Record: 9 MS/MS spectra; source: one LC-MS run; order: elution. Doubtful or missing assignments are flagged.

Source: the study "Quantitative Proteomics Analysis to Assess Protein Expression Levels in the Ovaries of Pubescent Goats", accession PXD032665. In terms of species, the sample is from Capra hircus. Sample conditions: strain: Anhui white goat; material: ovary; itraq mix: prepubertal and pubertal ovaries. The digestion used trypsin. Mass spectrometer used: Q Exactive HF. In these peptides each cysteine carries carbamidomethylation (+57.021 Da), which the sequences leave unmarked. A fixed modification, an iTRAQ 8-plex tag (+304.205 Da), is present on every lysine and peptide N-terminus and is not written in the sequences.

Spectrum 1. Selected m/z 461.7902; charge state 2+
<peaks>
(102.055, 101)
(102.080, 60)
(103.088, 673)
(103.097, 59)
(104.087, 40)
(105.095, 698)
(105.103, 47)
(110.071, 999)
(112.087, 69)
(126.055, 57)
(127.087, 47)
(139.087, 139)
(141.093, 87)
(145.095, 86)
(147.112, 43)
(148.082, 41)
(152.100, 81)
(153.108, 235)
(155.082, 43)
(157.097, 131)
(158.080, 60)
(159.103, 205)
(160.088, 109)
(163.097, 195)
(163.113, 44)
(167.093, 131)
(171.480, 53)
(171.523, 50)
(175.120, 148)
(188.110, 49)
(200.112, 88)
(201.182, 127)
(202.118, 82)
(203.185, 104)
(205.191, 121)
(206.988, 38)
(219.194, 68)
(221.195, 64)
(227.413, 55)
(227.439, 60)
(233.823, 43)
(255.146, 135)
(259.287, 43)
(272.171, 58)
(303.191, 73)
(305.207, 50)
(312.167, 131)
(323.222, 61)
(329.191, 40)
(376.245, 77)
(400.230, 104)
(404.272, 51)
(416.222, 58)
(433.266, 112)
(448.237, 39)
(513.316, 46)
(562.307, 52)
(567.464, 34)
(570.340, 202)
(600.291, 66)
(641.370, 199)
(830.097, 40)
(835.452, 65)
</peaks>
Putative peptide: no peptide assigned

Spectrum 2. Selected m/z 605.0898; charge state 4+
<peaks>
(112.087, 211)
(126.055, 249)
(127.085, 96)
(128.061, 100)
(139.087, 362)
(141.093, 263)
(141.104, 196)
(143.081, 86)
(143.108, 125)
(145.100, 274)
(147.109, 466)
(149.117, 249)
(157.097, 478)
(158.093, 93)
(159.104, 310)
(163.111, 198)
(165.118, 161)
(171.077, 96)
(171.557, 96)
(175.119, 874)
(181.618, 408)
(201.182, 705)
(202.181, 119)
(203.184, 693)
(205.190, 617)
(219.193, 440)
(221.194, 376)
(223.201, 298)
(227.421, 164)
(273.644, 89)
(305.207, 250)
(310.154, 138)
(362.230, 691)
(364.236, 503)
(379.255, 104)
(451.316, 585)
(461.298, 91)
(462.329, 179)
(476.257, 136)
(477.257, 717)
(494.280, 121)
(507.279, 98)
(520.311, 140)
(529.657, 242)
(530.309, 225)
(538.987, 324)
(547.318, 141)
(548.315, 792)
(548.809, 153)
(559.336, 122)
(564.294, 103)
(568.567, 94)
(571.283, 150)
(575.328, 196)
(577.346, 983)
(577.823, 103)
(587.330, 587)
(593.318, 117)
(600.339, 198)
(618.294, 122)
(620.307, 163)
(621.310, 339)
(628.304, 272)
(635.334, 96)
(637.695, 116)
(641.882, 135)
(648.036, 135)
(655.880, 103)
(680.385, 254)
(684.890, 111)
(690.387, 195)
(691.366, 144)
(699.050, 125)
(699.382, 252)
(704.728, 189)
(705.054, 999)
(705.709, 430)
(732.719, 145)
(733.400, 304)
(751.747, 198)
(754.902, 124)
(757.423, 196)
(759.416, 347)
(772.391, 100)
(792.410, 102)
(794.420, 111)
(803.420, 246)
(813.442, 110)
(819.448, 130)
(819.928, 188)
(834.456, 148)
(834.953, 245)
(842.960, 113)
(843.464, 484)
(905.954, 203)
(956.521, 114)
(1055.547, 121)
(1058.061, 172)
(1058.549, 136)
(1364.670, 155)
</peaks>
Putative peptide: none found

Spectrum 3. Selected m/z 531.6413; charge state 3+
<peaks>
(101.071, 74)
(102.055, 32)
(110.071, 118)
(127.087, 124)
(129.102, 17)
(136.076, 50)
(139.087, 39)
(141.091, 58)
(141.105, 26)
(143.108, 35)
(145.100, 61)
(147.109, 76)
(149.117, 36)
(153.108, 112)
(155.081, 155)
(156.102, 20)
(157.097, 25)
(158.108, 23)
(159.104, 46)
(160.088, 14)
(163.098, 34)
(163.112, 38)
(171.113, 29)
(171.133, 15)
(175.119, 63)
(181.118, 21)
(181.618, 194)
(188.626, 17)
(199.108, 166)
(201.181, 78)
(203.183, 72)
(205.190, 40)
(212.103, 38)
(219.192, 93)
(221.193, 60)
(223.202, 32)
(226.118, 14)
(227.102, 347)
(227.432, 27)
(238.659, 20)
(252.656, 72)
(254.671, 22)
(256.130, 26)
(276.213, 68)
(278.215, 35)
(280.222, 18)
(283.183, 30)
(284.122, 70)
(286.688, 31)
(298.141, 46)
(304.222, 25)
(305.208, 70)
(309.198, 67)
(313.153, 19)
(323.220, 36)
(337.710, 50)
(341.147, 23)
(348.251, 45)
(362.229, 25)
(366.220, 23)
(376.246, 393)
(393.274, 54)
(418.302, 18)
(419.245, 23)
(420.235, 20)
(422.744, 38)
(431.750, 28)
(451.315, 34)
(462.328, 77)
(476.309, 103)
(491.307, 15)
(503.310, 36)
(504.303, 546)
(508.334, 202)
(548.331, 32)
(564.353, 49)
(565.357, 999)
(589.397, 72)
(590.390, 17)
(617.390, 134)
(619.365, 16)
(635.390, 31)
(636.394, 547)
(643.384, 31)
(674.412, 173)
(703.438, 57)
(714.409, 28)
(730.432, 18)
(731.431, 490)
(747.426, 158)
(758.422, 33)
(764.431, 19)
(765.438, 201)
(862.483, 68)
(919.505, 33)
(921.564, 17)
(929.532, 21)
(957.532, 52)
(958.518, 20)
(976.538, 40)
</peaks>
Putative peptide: TPDIPEQGK
Confidence: moderate
Alternatives: none
Peak identities: 101.07: imm. Q | 102.06: imm. E | 254.67: y2^2 | 305.21: intact tag | 422.74: y5-18^2 | 431.75: y5^2 | 451.32: y1 | 491.31: y2-17 | 503.31: b2 | 508.33: y2 | 619.37: y3-17 | 636.39: y3 | 731.43: b4 | 747.43: y4-18 | 765.44: y4 | 862.48: y5 | 957.53: b6

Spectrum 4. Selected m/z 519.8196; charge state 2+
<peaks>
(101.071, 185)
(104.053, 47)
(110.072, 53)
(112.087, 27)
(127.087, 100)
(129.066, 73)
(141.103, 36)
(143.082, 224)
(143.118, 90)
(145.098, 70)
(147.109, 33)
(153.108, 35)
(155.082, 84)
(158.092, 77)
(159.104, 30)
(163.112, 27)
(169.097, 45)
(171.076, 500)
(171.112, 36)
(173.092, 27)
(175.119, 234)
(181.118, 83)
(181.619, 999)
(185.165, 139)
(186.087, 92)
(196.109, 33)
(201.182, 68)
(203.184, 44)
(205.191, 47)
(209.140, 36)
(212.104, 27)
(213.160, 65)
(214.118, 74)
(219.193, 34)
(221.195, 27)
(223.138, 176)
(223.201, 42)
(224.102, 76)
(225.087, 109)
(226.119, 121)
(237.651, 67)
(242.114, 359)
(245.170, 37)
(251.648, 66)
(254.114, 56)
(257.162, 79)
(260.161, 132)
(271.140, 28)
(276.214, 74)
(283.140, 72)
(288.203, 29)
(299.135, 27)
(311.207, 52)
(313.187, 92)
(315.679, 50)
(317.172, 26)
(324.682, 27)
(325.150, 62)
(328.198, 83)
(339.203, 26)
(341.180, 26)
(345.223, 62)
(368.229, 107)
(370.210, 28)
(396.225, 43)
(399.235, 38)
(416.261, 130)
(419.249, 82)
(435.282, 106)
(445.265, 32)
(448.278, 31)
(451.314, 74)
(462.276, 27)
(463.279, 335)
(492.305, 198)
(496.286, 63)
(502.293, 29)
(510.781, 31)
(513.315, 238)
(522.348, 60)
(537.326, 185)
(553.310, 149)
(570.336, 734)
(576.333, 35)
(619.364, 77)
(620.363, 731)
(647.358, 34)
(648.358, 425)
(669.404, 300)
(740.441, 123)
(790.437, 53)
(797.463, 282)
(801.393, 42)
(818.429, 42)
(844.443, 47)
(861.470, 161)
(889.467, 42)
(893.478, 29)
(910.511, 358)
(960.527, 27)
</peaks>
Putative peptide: no peptide assigned

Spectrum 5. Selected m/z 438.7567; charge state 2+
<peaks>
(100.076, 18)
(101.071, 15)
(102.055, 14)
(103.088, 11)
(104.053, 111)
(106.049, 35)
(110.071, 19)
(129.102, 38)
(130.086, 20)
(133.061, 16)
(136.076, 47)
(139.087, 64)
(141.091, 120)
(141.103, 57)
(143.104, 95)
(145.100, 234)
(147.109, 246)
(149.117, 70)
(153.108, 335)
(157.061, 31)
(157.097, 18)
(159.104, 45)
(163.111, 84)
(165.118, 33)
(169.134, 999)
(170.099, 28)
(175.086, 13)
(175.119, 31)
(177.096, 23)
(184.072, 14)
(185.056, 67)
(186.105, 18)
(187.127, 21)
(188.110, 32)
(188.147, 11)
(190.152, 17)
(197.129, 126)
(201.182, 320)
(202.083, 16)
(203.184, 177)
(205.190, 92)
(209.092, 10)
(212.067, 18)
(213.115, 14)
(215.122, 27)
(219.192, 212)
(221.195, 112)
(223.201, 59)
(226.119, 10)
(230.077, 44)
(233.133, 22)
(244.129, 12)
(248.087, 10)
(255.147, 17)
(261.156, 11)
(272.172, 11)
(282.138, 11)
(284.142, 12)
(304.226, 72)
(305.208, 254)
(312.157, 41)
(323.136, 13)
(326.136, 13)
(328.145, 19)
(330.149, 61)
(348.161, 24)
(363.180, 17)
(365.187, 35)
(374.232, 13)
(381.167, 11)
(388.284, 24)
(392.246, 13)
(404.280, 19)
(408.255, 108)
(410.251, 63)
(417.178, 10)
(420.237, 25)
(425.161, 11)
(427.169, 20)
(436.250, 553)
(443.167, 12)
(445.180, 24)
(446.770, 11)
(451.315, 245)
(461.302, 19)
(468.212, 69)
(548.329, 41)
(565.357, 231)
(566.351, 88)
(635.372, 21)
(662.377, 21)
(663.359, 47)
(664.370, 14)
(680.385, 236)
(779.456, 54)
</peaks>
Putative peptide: unidentified

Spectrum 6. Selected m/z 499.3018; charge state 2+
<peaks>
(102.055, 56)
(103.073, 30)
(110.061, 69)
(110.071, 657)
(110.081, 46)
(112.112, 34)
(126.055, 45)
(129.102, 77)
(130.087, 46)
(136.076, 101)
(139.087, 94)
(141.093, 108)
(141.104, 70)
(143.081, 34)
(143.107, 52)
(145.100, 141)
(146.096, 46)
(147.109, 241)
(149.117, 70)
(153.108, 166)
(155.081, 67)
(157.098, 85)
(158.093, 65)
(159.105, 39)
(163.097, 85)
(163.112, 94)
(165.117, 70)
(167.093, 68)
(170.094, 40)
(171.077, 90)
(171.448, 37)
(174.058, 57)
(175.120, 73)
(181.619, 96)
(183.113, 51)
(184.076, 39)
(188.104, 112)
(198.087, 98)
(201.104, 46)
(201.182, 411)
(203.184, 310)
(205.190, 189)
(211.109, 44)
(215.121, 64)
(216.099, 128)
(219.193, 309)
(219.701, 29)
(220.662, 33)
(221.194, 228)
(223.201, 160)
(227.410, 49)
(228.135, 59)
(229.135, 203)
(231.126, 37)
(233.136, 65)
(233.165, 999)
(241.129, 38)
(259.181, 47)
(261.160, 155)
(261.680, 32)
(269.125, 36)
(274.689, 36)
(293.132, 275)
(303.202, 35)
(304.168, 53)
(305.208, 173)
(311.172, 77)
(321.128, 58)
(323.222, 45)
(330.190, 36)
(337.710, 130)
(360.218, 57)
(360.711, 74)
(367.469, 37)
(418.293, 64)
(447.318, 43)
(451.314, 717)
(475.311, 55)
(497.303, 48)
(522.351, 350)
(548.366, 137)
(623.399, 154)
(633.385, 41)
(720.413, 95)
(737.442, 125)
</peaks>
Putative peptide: unidentified

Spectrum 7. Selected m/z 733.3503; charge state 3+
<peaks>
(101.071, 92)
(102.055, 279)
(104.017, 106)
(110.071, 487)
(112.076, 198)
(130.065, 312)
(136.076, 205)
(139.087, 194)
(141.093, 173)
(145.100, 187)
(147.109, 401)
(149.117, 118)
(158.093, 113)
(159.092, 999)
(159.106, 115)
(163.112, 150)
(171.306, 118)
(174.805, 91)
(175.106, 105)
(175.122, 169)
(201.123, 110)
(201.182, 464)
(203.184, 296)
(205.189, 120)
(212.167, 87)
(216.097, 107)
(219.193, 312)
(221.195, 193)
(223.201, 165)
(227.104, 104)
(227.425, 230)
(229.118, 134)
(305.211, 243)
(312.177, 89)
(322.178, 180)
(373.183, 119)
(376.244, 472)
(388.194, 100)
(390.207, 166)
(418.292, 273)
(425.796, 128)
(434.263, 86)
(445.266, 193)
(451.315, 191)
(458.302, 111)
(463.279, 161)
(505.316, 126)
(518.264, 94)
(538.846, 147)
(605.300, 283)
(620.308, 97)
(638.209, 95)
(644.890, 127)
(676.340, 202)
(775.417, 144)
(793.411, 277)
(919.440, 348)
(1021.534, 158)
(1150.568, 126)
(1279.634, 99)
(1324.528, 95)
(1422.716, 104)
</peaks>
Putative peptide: ASWGSLDEEWGASQAGSR
Confidence: very strong
Alternatives: none
PTMs: only the fixed ones
Precursor mass error: -2.4 ppm
Matched intensity: 40%
Bonds covered: 11 of 17
Order taken from the database: W3-S5, L6-D7, W10-G11, A15-S17
Peak identities: 101.07: imm. Q | 102.06: imm. E | 158.09: y1-17 | 159.09: imm. W | 175.12: y1 | 216.10: internal GAS | 305.21: intact tag | 373.18: y4-17 | 376.24: b1 | 390.21: y4 | 445.27: b2-18 | 463.28: b2 | 518.26: y5 | 605.30: y6 | 676.34: y7 | 775.42: b5-18 | 793.41: b5 | 919.44: y9 | 1021.53: b7 | 1150.57: b8 | 1279.63: b9

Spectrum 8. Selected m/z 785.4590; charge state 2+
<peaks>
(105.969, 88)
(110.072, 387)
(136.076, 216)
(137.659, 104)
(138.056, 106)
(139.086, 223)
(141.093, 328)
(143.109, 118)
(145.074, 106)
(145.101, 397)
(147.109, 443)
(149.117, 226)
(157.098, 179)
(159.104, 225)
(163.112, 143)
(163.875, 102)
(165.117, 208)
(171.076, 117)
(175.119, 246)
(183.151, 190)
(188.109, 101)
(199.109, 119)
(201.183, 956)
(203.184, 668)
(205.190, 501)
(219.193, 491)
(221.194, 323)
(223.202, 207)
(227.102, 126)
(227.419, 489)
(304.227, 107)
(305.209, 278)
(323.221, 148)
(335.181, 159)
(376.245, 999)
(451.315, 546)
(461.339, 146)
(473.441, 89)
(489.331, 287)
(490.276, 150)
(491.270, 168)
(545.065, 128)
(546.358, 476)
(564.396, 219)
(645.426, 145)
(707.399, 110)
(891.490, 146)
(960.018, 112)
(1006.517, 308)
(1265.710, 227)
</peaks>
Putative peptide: ALGVMDDLK
Confidence: strong
Alternatives: none
PTMs: only the fixed ones
Precursor mass error: -1.5 ppm
Matched intensity: 27%
Bonds covered: 7 of 8
Order taken from the database: M5-D6
Peak identities: 305.21: intact tag | 376.25: b1 | 451.32: y1 | 461.34: a2 | 489.33: b2 | 546.36: b3 | 564.40: y2 | 645.43: b4 | 891.49: b6 | 1006.52: b7

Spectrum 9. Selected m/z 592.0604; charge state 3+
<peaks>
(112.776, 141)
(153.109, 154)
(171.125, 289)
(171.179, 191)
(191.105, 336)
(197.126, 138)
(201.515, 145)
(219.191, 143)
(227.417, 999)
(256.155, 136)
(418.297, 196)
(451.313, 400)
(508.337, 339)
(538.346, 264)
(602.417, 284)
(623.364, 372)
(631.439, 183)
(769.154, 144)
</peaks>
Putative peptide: unidentified